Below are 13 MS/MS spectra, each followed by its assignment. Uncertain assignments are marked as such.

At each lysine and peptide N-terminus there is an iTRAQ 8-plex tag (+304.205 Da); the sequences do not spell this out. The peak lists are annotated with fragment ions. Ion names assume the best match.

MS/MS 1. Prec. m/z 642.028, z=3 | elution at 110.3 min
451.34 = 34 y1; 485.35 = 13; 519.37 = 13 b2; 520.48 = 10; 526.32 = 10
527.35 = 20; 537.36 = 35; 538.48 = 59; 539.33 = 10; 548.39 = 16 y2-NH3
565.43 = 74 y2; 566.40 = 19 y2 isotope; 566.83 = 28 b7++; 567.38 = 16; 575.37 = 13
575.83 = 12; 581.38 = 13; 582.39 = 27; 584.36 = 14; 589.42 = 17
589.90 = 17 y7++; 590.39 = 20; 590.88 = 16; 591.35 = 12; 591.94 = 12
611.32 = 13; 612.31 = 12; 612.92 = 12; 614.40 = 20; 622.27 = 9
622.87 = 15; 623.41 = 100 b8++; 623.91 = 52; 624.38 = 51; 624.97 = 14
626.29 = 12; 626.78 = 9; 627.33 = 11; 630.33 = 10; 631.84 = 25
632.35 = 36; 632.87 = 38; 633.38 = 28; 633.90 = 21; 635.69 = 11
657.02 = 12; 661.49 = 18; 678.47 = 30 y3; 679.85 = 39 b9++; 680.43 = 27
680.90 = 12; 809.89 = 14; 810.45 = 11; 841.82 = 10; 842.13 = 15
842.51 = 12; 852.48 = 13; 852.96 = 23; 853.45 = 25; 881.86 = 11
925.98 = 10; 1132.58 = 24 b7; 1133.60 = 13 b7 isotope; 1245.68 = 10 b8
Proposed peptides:
#1 LTPEEEEILNK at M+1, favoured
Observed mass: 1923.062 Da (M+1 peak)

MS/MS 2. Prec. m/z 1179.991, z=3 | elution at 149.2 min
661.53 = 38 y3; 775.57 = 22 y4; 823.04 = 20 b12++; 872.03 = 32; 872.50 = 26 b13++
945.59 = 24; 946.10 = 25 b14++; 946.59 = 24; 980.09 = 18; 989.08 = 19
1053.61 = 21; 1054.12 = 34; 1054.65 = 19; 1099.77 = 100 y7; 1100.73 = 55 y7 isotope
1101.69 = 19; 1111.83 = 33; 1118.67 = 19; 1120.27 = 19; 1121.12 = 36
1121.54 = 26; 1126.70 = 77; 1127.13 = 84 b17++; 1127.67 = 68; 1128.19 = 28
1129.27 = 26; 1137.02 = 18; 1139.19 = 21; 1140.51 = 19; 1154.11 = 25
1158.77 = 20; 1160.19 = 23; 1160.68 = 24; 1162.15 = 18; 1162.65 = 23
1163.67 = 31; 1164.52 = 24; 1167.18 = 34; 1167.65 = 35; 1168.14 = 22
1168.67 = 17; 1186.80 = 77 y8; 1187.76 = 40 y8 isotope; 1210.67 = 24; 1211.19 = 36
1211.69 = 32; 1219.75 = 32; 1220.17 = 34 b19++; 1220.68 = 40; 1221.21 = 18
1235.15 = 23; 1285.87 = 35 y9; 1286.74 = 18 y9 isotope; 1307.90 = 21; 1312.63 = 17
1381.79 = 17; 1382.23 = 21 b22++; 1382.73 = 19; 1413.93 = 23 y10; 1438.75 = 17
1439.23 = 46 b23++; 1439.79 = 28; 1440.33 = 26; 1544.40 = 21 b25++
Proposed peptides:
#1 LVVAVHFEN(deam)SQDVFSFQVSPNLNPIK, uncertain
#2 LVVAVHFENSQDVFSFQVSPNLNPIK at M+1, outside chance
#3 LVVAVHFENSQ(deam)DVFSFQVSPNLNPIK, outside chance
The extra dalton could be deamidation or an isotope peak.
Protein: Phosphatidylinositol 4,5-bisphosphate 3-kinase catalytic subunit beta isoform (Pik3cb, Q8BTI9) | Species: Mus musculus | Observed mass: 3536.951 Da

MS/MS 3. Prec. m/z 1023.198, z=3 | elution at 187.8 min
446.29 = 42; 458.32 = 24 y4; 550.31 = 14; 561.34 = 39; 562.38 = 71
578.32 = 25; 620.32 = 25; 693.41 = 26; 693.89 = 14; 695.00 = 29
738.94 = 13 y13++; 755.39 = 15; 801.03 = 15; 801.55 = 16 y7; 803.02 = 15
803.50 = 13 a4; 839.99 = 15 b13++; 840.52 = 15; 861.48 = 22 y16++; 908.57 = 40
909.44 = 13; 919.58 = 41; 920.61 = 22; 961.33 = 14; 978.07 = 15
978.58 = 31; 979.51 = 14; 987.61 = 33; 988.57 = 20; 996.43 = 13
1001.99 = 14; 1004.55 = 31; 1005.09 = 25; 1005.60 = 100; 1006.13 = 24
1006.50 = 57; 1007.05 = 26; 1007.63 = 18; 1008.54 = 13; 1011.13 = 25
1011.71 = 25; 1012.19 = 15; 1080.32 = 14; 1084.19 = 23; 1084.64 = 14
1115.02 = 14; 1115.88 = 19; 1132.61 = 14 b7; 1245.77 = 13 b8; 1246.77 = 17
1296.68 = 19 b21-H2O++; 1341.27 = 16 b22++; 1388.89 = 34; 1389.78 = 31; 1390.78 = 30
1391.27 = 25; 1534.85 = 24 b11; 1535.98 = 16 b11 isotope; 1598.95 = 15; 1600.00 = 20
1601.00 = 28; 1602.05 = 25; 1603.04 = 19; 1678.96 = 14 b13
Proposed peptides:
#1 WQVLVDSITGMGSPDFDNQ(deam)TLAVLR, outside chance
#2 WQVLVDSITGMGSPDFDNQTLAVLR at M+1, outside chance
#3 WQVLVDSITGMGSPDFDN(deam)QTLAVLR, outside chance
Observed mass: 3066.572 Da

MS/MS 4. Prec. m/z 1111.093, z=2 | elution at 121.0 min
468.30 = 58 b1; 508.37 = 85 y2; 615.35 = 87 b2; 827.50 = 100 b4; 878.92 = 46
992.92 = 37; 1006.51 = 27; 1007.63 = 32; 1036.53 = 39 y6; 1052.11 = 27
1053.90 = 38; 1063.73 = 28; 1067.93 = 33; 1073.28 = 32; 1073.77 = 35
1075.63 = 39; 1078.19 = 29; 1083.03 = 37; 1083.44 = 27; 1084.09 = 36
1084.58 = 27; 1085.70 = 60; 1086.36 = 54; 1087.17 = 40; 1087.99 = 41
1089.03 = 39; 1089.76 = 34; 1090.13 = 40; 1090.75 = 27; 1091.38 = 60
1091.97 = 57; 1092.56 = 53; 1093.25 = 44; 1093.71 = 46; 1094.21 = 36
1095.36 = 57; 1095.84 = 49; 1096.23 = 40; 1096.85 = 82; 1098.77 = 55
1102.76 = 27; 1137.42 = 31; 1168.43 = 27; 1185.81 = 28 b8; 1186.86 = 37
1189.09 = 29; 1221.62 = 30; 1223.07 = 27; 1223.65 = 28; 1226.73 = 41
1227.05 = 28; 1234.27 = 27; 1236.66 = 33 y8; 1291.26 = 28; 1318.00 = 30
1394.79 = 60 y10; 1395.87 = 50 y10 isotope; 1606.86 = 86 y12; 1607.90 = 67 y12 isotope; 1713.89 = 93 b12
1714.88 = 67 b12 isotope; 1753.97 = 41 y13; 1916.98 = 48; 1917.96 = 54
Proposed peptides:
#1 YFPDGTVTWQVDGK, secure
Intensity explained: 32% | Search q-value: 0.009 | Observed mass: 2220.171 Da

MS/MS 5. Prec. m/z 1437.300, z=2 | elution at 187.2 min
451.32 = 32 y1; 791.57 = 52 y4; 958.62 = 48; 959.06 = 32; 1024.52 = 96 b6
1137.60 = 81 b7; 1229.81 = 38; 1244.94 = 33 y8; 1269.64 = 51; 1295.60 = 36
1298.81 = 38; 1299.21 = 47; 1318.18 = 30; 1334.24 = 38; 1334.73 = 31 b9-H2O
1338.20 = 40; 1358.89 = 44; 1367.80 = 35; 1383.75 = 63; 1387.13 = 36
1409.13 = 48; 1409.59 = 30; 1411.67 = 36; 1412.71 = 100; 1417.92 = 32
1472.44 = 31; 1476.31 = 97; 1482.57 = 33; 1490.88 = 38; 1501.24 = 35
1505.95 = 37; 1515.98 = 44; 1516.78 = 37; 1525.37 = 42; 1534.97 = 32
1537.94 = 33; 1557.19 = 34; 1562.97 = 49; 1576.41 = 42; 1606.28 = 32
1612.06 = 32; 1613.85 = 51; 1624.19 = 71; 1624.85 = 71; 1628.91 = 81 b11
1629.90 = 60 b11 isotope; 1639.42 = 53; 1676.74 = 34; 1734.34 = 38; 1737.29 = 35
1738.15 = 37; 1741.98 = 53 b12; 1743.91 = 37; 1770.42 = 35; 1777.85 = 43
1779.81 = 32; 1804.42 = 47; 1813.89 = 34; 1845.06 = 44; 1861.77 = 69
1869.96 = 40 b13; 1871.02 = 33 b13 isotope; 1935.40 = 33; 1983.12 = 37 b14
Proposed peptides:
#1 QMSDEELSQYLLQLVQVLK at M+1, probable
#2 QMSDEELSQYLLQ(deam)LVQVLK, outside chance
The extra dalton could be deamidation or an isotope peak.
Intensity explained: 22% | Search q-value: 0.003 | Protein: Phosphatidylinositol 4,5-bisphosphate 3-kinase catalytic subunit beta isoform (Pik3cb, Q8BTI9) | Species: Mus musculus | Observed mass: 2872.585 Da (M+1 peak)

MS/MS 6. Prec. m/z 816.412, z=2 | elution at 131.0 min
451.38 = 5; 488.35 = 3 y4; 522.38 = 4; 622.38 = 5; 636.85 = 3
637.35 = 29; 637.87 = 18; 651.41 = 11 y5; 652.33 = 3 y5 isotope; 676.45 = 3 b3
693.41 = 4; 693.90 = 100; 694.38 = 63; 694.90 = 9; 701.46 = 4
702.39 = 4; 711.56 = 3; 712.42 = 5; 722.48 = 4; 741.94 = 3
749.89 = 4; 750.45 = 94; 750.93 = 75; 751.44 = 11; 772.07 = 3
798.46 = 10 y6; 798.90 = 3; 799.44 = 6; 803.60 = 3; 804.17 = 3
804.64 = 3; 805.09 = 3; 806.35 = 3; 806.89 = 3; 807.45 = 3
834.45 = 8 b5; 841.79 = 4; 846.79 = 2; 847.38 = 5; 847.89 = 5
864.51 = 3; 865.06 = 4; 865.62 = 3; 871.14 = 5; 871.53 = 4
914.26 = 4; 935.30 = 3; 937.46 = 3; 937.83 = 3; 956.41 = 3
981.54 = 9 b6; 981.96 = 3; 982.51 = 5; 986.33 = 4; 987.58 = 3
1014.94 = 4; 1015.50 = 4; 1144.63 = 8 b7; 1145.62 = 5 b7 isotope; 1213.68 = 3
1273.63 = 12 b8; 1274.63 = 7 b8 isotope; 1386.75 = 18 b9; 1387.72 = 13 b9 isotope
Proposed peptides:
#1 DQQSAFYEILN, probable
Intensity explained: 17% | Protein: Immunoglobulin G-binding protein A (spa, P38507) | Species: Staphylococcus aureus | Observed mass: 1630.809 Da

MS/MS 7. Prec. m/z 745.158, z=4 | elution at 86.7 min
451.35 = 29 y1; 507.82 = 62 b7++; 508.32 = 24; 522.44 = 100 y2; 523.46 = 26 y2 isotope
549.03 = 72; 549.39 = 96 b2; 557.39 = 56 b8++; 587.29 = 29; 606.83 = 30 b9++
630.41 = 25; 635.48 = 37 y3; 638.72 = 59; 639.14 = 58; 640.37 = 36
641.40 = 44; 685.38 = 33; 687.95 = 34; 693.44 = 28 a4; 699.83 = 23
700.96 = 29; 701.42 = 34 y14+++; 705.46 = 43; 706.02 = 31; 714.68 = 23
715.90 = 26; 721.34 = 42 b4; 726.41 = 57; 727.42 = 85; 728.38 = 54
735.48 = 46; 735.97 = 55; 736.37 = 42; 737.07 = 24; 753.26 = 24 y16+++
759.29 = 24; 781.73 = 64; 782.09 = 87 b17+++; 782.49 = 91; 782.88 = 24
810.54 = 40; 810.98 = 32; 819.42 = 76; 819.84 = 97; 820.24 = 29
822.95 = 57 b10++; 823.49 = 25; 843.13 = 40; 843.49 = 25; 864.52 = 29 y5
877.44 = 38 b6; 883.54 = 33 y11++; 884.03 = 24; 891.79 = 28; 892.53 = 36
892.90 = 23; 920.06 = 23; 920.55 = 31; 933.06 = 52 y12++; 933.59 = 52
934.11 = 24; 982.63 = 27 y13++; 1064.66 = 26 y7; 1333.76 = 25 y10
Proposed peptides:
#1 EDGN(deam)GVHVVKPGDTVNDIAK, probable
Intensity explained: 35% | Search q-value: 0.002 | Protein: Immunoglobulin G-binding protein A (spa, P38507) | Species: Staphylococcus aureus | Observed mass: 2976.603 Da

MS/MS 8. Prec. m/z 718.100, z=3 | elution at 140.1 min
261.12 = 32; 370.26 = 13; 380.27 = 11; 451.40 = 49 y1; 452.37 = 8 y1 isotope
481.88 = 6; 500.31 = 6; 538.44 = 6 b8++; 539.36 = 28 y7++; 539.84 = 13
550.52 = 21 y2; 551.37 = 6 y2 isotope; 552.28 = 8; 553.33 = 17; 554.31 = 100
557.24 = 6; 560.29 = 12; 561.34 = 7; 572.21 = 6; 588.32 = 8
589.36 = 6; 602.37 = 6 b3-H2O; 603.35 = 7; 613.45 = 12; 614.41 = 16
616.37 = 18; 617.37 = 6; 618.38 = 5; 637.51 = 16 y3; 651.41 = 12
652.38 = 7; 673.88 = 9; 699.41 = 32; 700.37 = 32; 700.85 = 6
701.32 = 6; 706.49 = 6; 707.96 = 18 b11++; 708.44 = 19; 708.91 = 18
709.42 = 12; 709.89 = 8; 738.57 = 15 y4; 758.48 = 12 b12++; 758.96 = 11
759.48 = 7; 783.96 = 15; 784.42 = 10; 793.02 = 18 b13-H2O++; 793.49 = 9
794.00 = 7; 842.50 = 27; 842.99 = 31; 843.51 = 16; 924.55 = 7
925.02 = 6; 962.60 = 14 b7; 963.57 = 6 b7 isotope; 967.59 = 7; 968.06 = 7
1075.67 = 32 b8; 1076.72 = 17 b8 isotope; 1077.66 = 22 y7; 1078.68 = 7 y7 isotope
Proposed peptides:
#1 ALMLTAGLPELTSVK, probable
Intensity explained: 32% | Protein: Phosphatidylinositol 4,5-bisphosphate 3-kinase catalytic subunit beta isoform (Pik3cb, Q8BTI9) | Species: Mus musculus | Observed mass: 2151.278 Da

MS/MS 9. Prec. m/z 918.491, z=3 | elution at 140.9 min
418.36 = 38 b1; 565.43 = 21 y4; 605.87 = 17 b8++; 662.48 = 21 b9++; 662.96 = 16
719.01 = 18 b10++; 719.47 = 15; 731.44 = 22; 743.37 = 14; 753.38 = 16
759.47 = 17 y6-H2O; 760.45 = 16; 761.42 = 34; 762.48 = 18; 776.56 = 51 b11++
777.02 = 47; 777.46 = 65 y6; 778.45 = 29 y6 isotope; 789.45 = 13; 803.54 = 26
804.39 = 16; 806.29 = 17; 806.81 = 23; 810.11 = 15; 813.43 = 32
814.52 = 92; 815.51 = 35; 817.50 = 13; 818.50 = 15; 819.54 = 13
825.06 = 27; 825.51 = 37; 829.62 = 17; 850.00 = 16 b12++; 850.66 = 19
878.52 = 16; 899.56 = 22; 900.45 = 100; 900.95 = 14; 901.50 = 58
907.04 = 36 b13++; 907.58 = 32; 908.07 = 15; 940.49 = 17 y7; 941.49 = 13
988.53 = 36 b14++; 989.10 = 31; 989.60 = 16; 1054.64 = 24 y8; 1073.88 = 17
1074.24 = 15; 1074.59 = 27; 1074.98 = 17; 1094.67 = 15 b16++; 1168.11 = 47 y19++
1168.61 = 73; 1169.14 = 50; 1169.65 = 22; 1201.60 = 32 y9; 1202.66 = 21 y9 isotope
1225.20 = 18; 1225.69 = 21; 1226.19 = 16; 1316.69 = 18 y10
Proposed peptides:
#1 LPPREALELLDFNYPDQYVR at M+1, probable
Intensity explained: 31% | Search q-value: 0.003 | Protein: Phosphatidylinositol 4,5-bisphosphate 3-kinase catalytic subunit beta isoform (Pik3cb, Q8BTI9) | Species: Mus musculus | Observed mass: 2752.451 Da (M+1 peak)

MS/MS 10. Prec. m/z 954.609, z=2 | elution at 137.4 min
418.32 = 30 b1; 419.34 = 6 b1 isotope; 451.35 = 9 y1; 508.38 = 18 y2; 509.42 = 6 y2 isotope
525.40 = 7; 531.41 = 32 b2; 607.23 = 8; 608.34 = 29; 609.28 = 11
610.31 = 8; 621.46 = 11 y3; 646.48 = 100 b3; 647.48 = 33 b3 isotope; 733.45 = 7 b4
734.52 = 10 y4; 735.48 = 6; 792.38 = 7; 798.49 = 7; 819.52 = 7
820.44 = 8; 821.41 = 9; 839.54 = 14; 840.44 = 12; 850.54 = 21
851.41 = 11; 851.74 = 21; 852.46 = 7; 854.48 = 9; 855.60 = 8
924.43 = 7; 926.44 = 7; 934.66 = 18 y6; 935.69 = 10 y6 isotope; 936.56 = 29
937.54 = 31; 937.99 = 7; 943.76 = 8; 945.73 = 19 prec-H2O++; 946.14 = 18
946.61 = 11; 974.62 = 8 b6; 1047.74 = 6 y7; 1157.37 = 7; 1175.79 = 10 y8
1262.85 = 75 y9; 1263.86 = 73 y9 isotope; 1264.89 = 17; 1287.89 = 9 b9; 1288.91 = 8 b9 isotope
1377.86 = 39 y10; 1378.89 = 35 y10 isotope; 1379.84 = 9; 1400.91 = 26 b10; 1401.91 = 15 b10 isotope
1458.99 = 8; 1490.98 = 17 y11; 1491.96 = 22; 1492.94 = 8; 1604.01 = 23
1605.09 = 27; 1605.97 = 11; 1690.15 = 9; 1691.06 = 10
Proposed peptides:
#1 LIN(deam)SQISLLIGK, secure
Intensity explained: 57% | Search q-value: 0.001 | Protein: Phosphatidylinositol 4,5-bisphosphate 3-kinase catalytic subunit delta isoform (Pik3cd, O35904) | Species: Mus musculus | Observed mass: 1907.203 Da

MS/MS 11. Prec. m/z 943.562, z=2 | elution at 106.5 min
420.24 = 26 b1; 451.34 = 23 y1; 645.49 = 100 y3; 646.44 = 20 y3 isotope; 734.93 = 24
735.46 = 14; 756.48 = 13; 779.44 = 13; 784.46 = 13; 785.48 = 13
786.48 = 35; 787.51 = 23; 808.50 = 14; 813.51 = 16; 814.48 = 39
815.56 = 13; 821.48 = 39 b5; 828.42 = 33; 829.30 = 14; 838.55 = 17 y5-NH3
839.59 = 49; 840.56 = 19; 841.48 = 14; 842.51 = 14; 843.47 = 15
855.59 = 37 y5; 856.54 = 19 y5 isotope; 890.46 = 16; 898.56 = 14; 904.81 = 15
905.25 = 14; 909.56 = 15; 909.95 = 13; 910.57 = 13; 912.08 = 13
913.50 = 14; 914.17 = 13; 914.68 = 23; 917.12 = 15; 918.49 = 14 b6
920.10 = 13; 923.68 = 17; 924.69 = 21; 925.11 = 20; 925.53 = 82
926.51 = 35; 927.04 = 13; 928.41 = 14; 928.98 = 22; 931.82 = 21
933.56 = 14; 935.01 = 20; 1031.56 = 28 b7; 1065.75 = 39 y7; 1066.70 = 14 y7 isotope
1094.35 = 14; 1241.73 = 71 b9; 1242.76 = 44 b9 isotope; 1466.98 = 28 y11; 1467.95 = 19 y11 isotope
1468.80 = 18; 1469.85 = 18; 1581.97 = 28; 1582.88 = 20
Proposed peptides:
#1 N(deam)SSNLPLPLPPK, probable
Intensity explained: 36% | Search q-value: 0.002 | Protein: Phosphatidylinositol 4,5-bisphosphate 3-kinase catalytic subunit beta isoform (Pik3cb, Q8BTI9) | Species: Mus musculus | Observed mass: 1885.109 Da

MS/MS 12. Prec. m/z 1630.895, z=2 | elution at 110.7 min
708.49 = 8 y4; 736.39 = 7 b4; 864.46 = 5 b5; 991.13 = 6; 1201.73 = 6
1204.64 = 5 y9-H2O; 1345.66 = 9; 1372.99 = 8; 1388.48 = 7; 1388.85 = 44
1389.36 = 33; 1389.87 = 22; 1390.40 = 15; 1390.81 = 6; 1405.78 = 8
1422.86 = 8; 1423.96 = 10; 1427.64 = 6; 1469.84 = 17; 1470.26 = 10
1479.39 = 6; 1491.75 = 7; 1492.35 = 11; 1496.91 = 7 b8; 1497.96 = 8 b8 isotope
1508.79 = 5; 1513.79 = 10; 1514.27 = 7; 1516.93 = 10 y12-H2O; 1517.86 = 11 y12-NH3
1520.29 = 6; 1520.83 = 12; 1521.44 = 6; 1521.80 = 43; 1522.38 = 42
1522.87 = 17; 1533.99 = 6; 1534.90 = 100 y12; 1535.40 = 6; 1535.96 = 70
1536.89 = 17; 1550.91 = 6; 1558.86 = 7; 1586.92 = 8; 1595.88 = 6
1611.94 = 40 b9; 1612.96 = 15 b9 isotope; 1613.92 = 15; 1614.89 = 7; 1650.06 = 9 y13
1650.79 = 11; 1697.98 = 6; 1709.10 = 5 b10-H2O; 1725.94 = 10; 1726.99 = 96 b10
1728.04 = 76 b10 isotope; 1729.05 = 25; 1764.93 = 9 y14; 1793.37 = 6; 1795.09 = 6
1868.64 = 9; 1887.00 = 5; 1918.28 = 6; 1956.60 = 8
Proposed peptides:
#1 NGFIQSLKDDPSQSTNVLGEAK, probable
Intensity explained: 40% | Observed mass: 3259.775 Da

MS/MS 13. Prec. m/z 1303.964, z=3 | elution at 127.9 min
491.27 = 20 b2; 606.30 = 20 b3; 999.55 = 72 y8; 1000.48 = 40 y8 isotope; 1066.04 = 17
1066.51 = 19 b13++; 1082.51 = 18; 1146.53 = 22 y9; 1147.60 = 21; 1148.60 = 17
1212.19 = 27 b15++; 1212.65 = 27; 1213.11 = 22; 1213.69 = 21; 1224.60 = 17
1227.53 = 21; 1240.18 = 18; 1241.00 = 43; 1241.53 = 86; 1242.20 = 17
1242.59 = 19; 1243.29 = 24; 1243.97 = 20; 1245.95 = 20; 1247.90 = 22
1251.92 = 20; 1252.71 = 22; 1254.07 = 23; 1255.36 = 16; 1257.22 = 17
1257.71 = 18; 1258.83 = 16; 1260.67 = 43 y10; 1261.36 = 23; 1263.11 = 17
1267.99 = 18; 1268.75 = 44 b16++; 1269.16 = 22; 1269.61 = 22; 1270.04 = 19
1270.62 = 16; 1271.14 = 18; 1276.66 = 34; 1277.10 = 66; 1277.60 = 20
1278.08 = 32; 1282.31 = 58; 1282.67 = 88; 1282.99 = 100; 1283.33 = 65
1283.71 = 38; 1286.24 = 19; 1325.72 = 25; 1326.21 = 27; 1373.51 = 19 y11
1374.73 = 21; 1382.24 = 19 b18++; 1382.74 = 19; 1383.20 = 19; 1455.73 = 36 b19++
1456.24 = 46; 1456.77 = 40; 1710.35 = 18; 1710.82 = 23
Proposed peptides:
#1 ADN(deam)NFNKEQQNAFYEILNM(ox)PNLNEEQR at M+1, outside chance
#2 ADN(deam)NFNKEQQN(deam)AFYEILNM(ox)PNLNEEQR, outside chance
#3 ADN(deam)NFNKEQ(deam)QNAFYEILNM(ox)PNLNEEQR, outside chance
#4 ADN(deam)NFNKEQQ(deam)NAFYEILNM(ox)PNLNEEQR, outside chance
Observed mass: 3908.870 Da (M+1 peak)

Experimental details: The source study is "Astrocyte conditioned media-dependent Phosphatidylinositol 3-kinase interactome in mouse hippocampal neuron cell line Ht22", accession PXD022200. The sample was sourced from Mus musculus. The study asks which proteins bind neuronal PI3K in response to astrocyte-secreted signals. Experimental condition: strain: Ht22; material: cells; extract: PI3K p85 immunoprecipitate; mixed channels: astrocyte conditioned media x3, cell-free media x3, blocking-peptide negative control. The enzyme used for digestion was trypsin. The spectra come from Orbitrap Fusion, and fragmentation was by CID. Fragment masses are of low resolution, good to about 0.5 m/z.